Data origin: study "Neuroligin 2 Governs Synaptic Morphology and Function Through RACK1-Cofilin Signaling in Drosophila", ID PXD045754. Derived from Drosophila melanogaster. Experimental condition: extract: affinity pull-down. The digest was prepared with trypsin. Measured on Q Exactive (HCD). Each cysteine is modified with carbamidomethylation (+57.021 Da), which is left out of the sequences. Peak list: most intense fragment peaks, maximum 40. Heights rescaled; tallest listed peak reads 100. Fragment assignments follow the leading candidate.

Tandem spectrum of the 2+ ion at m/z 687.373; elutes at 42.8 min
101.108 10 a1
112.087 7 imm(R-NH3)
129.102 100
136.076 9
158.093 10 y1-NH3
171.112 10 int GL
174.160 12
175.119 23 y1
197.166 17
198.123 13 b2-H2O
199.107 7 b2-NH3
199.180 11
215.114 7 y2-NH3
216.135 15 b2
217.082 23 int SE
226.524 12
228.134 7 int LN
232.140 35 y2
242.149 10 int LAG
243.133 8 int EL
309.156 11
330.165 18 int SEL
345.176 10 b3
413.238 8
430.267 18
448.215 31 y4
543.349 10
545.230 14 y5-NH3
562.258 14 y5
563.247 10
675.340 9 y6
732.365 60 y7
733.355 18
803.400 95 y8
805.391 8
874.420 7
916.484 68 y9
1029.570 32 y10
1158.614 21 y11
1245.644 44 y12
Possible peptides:
1. KSELLAGLNSEGR [high]
Modifications: none | Chemical formula: C57H100N18O21 | Intensity explained: 71% | Bond coverage: 11 of 12 | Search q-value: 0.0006 | Organism: Drosophila melanogaster